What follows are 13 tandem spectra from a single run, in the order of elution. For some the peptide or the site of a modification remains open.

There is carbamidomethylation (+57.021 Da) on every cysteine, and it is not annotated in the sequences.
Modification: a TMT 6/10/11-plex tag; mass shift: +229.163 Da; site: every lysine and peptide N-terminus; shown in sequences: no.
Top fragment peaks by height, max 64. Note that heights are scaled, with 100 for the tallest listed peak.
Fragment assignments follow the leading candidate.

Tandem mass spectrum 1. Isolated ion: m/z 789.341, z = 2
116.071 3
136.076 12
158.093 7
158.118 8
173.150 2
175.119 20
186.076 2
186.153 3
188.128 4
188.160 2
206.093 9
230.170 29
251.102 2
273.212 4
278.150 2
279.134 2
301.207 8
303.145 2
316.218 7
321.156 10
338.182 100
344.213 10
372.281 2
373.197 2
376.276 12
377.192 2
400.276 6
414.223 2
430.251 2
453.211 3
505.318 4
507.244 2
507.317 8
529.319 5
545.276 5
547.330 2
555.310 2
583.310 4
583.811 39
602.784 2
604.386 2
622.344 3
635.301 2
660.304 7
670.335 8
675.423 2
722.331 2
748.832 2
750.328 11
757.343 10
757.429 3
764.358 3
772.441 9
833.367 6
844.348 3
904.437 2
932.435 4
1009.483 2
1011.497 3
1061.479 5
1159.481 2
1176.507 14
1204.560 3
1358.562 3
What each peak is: {"y1": 175.119, "y2": 338.182, "y3": 453.211, "b1": 344.213, "b2": 507.244, "b3": 635.301, "b4": 750.328, "y1-NH3": 158.093, "y2-NH3": 321.156, "y6-CH4SO": 764.358, "b5-CH4SO": 833.367, "b6-CH4SO": 932.435, "b7-CH4SO": 1061.479, "b8-CH4SO": 1176.507, "a1": 316.218, "a4": 722.331, "prec-CH4SO(2+)": 757.343, "immonium Y": 136.076, "tag ion": 230.170}
Candidates:
  NM(diox)QDM(ox)VEDYR - fairly confident
Intensity explained: 55%

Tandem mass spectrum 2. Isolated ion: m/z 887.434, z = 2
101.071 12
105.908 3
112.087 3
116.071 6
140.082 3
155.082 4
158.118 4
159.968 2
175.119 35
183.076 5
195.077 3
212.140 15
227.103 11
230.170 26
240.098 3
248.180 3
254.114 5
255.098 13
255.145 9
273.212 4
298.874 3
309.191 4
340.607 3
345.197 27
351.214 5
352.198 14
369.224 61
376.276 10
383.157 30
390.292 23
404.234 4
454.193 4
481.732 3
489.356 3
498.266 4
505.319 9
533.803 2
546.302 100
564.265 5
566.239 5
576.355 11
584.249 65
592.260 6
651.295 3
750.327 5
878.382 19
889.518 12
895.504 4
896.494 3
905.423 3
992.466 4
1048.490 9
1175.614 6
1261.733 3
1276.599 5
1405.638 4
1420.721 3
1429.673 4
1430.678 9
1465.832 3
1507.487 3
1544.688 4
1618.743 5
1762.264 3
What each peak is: {"y1": 175.119, "y3": 369.224, "y4": 498.266, "y8": 896.494, "y13": 1429.673, "b1": 345.197, "b3": 592.260, "b5": 750.327, "b6": 878.382, "b8": 1048.490, "b10": 1276.599, "b11": 1405.638, "y2-NH3": 255.145, "y3-H2O": 351.214, "y3-NH3": 352.198, "a2": 404.234, "a3": 564.265, "immonium Q": 101.071, "immonium R-NH3": 112.087, "tag ion": 230.170}
Candidates:
  DSCSAQLGVQ(deam)EPPR - confident
Intensity explained: 38%

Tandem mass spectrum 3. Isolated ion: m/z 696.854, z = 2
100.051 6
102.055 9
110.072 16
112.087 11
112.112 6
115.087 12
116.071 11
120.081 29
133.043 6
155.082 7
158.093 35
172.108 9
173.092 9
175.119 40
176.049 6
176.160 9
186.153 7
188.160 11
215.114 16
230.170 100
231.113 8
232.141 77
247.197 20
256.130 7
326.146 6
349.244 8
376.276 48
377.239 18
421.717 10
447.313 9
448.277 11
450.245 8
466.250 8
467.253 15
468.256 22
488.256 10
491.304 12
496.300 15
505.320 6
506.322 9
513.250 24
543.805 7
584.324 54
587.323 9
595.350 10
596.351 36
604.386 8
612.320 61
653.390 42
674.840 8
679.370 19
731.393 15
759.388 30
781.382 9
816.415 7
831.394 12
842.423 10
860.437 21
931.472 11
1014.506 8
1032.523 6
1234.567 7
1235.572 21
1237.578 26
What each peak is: {"y1": 175.119, "y2": 232.141, "y7": 781.382, "b3": 513.250, "b4": 612.320, "b5": 759.388, "b6": 860.437, "b7": 931.472, "b8": 1032.523, "y1-NH3": 158.093, "y2-NH3": 215.114, "b6-H2O": 842.423, "b8-H2O": 1014.506, "a4": 584.324, "a5": 731.393, "immonium E": 102.055, "immonium R-NH3": 112.087, "immonium F": 120.081, "tag ion": 230.170}
Candidates:
  GD(-h2o)EVFTATEGR - leaning
  GDE(-h2o)VFTATEGR - doubtful
Same sequence; the site is what is uncertain.

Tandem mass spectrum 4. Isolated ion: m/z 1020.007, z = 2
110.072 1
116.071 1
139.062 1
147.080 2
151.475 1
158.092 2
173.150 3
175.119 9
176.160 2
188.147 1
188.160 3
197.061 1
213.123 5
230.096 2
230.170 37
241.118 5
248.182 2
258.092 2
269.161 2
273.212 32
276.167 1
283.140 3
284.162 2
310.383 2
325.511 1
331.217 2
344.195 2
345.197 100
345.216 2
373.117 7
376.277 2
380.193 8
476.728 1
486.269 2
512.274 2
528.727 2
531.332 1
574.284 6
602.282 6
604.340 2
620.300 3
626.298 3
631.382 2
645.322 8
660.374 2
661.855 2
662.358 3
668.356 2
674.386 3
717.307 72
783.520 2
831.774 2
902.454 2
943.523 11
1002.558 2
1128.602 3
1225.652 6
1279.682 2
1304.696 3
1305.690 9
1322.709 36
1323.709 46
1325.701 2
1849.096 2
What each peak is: {"y1": 175.119, "y2": 276.167, "y5": 604.340, "y8": 943.523, "y10": 1128.602, "y11": 1225.652, "y12": 1322.709, "y12(2+)": 661.855, "b1": 345.197, "b3": 602.282, "b4": 717.307, "y1-NH3": 158.092, "y4-NH3": 486.269, "y12-H2O": 1304.696, "y12-NH3": 1305.690, "a3": 574.284, "int(PE(me)-CO)": 213.123, "int(PC-CO)": 230.096, "int(PE(me))": 241.118, "int(PC)": 258.092, "int(PGQ)": 283.140, "int(PCD)": 373.117, "int(PPGQ)": 380.193, "int(PPGQPE(me))": 620.300, "tag ion": 230.170, "y12(2+) M+1": 662.358, "y12 M+1": 1323.709}
Candidates:
  DPCDPPGQPE(me)VTNITR - fairly confident
Intensity explained: 79%

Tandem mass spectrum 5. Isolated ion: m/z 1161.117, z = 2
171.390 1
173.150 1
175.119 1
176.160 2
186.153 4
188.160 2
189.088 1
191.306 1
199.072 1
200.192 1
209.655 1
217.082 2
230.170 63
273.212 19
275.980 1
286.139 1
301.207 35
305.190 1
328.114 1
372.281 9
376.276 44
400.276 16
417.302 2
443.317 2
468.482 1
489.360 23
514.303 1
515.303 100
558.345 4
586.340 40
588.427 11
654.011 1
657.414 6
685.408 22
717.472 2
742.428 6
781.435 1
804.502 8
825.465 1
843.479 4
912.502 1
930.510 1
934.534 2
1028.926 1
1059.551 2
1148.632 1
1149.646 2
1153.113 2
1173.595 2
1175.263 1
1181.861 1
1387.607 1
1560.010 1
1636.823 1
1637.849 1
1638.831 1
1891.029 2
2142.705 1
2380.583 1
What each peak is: {"y1": 376.276, "y2": 489.360, "y3": 588.427, "y4": 717.472, "y5": 804.502, "y8": 1148.632, "y13": 1636.823, "b1": 301.207, "b2": 400.276, "b3": 515.303, "b4": 586.340, "b5": 685.408, "b6": 742.428, "b7": 843.479, "b8": 930.510, "b9": 1059.551, "b10": 1173.595, "b7-H2O": 825.465, "b8-H2O": 912.502, "a1": 273.212, "a2": 372.281, "a4": 558.345, "a5": 657.414, "int(TS)": 189.088, "int(SE-H2O)": 199.072, "int(SE)": 217.082, "int(VN(deam)A)": 286.139, "tag ion": 230.170}
Candidates:
  AVN(deam)AVGTSENSQESEVIK - confident
Intensity explained: 90%

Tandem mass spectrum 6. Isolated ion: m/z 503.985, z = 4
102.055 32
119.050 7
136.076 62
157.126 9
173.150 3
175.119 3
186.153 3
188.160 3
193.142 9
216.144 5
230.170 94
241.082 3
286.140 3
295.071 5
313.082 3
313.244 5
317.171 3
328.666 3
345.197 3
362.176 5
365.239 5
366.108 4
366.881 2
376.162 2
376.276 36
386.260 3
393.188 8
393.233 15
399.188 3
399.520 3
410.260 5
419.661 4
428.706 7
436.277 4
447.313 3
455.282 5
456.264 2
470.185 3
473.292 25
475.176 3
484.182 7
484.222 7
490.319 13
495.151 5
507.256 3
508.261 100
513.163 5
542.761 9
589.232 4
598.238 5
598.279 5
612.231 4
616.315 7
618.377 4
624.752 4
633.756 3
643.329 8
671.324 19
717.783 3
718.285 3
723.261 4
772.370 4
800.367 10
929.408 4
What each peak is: {"y1": 376.276, "y2": 490.319, "y4": 618.377, "y5(2+)": 393.188, "y6(2+)": 428.706, "y8(2+)": 542.761, "b1": 393.233, "b2": 508.261, "b3": 671.324, "b4": 800.367, "b5": 929.408, "y2-NH3": 473.292, "y7-H2O(2+)": 484.222, "y9-H2O(2+)": 598.279, "a1": 365.239, "a3": 643.329, "a4": 772.370, "immonium E": 102.055, "immonium Y": 136.076, "tag ion": 230.170}
Candidates:
  YDYEEVEAEGANK and a potassium ion in place of a proton (+37.956 Da), position not fixed by the fragments - fairly confident

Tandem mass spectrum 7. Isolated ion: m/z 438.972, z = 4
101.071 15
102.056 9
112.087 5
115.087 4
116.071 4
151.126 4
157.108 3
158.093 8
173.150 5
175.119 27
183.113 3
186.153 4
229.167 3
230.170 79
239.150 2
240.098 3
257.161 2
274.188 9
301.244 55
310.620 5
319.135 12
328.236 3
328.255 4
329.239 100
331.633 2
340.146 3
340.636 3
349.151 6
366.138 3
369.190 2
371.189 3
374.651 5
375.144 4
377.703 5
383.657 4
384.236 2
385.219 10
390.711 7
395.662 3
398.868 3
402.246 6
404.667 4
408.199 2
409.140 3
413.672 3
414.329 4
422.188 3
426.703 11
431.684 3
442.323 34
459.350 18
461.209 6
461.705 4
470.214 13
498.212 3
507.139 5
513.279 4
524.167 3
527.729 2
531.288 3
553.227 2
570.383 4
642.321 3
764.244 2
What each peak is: {"y1": 175.119, "y2": 274.188, "y3": 402.246, "y4": 531.288, "y6(2+)": 413.672, "y7(2+)": 470.214, "y8(2+)": 527.729, "b1": 329.239, "b2": 442.323, "b3": 570.383, "y1-H2O": 157.108, "y1-NH3": 158.093, "y2-NH3": 257.161, "y3-H2O": 384.236, "y3-NH3": 385.219, "y4-H2O": 513.279, "y5-NH3": 642.321, "y6-H2O(2+)": 404.667, "y7-H2O(2+)": 461.209, "y7-NH3(2+)": 461.705, "a1": 301.244, "a2": 414.329, "int(LE(ca)Q)": 409.140, "int(DLE(ca)Q)": 524.167, "immonium Q": 101.071, "immonium E": 102.056, "immonium R-NH3": 112.087, "tag ion": 230.170}
Candidates:
  VLQEDLEQEQVR + a calcium ion in place of two protons (+37.947 Da) (site open) - fairly confident

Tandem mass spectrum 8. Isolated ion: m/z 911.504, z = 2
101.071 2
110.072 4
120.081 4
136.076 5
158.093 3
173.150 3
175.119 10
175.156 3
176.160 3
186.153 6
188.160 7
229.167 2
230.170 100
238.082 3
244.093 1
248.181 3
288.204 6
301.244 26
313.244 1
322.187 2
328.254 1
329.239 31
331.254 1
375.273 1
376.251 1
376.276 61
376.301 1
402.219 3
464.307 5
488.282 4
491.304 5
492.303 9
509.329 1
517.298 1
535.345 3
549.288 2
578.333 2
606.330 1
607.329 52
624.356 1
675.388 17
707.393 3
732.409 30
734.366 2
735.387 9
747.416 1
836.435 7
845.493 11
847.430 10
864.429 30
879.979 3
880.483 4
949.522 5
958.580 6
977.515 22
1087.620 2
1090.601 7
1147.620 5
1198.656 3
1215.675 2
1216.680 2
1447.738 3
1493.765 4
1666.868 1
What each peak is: {"y1": 376.276, "y2": 491.304, "y3": 578.333, "y4": 675.388, "y5": 732.409, "y6": 845.493, "y7": 958.580, "y8": 1087.620, "y9": 1215.675, "y11": 1493.765, "b1": 329.239, "b2": 492.303, "b3": 607.329, "b4": 735.387, "b5": 864.429, "b6": 977.515, "b7": 1090.601, "b8": 1147.620, "y9-NH3": 1198.656, "a1": 301.244, "a2": 464.307, "a4": 707.393, "a5": 836.435, "a6": 949.522, "int(DQ)": 244.093, "immonium Q": 101.071, "immonium Y": 136.076, "tag ion": 230.170, "y9 M+1": 1216.680}
Candidates:
  VYDQELLGPSDK - confident
Intensity explained: 81%
Termini: one end was not made by the enzyme

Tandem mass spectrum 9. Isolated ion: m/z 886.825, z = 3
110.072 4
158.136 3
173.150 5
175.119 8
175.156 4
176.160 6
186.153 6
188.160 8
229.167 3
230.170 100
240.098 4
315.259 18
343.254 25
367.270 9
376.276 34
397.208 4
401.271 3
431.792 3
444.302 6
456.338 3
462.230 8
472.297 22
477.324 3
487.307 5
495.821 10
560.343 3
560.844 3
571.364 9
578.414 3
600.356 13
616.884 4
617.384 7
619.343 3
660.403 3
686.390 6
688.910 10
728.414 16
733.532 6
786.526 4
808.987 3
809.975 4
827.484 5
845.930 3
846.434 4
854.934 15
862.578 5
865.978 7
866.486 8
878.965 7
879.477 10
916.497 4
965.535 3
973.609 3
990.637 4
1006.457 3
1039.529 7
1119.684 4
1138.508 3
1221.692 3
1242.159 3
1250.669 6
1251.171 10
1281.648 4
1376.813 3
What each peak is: -
Candidates: unknown

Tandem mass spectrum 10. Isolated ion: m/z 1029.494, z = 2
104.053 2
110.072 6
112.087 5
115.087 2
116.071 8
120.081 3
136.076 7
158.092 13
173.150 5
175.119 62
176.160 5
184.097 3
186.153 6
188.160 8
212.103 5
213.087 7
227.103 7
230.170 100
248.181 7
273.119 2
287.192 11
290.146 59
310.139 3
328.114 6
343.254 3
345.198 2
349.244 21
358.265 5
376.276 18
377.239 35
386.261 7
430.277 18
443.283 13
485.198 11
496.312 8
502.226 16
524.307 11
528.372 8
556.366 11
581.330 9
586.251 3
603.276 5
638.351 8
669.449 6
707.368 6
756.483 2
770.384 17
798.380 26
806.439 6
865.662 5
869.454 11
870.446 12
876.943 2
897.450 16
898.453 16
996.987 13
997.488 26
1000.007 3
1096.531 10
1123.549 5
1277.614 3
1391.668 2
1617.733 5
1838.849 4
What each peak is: {"y1": 175.119, "y2": 290.146, "y4": 502.226, "y5": 603.276, "b1": 377.239, "b2": 524.307, "b3": 581.330, "b4": 638.351, "b5": 798.380, "b6": 897.450, "b8": 1123.549, "y1-NH3": 158.092, "y2-NH3": 273.119, "y4-NH3": 485.198, "y5-NH3": 586.251, "y10-CH4SO": 1096.531, "b10-CH4SO": 1277.614, "a1": 349.244, "a2": 496.312, "a5": 770.384, "a6": 869.454, "prec-CH4SO(2+)": 996.987, "int(PD)": 213.087, "int(PE)": 227.103, "int(PDD)": 328.114, "immonium M": 104.053, "immonium R-NH3": 112.087, "immonium F": 120.081, "tag ion": 230.170, "b6 M+1": 898.453, "prec-CH4SO(2+) M+1": 997.488}
Candidates:
  FFGGCVPEM(ox)ALTPDDR picked at isotope +1 - confident
Intensity explained: 72%

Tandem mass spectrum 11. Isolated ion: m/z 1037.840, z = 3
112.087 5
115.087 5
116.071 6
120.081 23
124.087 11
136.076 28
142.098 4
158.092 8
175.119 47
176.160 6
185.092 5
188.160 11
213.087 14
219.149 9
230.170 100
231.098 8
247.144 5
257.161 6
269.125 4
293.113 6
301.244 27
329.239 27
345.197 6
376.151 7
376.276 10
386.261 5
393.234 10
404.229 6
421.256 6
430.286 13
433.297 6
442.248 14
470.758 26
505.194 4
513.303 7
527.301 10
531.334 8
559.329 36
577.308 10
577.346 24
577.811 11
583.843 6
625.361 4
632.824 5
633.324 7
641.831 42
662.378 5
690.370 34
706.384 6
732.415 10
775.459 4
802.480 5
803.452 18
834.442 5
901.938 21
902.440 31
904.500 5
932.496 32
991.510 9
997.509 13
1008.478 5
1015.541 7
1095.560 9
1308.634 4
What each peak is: {"y1": 175.119, "y3": 421.256, "y5": 577.346, "y6": 706.384, "y7": 834.442, "y8": 997.509, "y9(2+)": 577.308, "y10(2+)": 641.831, "y14(2+)": 901.938, "b1": 329.239, "b2": 430.286, "b3": 559.329, "b4": 690.370, "b5": 803.452, "b6": 932.496, "b7": 1095.560, "y1-NH3": 158.092, "y2-NH3": 257.161, "y3-NH3": 404.229, "y10-H2O(2+)": 632.824, "a1": 301.244, "a3": 531.334, "a4": 662.378, "a5": 775.459, "a6": 904.500, "int(PD-CO)": 185.092, "int(PD)": 213.087, "int(VF-CO)": 219.149, "int(TE)": 231.098, "int(VF)": 247.144, "int(EY)": 293.113, "int(YPD)": 376.151, "int(EYPD)": 505.194, "immonium R-NH3": 112.087, "immonium F": 120.081, "immonium Y": 136.076, "tag ion": 230.170, "y9(2+) M+1": 577.811, "y10-H2O(2+) M+1": 633.324, "y14(2+) M+1": 902.440}
Candidates:
  VTEMLEYPDYELDERYQEGVFVR picked at isotope +2 - confident
Intensity explained: 78%

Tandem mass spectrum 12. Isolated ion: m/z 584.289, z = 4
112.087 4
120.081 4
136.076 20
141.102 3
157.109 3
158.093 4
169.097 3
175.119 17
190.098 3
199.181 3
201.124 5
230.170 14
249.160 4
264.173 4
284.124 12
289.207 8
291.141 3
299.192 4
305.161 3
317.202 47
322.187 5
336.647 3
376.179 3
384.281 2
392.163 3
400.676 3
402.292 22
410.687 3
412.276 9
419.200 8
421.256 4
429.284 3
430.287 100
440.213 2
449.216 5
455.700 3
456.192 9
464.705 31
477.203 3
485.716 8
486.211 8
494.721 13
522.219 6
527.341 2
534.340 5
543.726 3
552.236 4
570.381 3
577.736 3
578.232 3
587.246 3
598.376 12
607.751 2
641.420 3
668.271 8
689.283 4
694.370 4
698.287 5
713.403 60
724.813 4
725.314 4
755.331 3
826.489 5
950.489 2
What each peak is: {"y1": 175.119, "y2": 322.187, "y3": 421.256, "y4": 534.340, "y5": 694.370, "y7": 950.489, "y8(2+)": 552.236, "y10(2+)": 698.287, "b1": 317.202, "b2": 430.287, "b3": 527.341, "b4": 598.376, "b5": 713.403, "b6": 826.489, "y1-H2O": 157.109, "y1-NH3": 158.093, "y2-NH3": 305.161, "y8-NH3(2+)": 543.726, "y9-H2O(2+)": 607.751, "y10-H2O(2+)": 689.283, "b2-H2O": 412.276, "a1": 289.207, "a2": 402.292, "a4": 570.381, "int(PA-CO)": 141.102, "int(PA)": 169.097, "int(PAD)": 284.124, "immonium R-NH3": 112.087, "immonium F": 120.081, "immonium Y": 136.076, "tag ion": 230.170}
Candidates:
  SLPADILYEDQQCLVFR plus a calcium ion in place of two protons (+37.947 Da), site not determined - fairly confident

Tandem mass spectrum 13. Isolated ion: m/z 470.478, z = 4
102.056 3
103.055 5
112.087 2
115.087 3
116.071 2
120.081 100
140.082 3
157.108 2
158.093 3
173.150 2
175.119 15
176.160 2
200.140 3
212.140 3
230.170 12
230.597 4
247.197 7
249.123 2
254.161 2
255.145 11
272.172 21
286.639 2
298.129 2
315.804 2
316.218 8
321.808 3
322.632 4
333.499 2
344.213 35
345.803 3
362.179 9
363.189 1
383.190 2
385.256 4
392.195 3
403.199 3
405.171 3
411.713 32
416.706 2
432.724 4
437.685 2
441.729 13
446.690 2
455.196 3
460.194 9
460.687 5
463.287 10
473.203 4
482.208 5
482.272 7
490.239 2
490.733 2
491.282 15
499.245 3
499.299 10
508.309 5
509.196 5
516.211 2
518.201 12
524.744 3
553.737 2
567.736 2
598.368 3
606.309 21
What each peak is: -
Candidates: unidentified

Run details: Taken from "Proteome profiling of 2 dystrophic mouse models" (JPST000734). Organism(s): Mus musculus. The sample: strain: C57BL/6 background; material: tibialis anterior muscle; health: mixed: healthy and Duchenne muscular dystrophy models; time: 80 weeks of age; multiplexed genotypes: wild type, mdx, mdx52 (3 mice each); fraction: IEF fraction 19. Proteins were cut into peptides with trypsin. Fragment spectra were generated by HCD and measured on Q Exactive.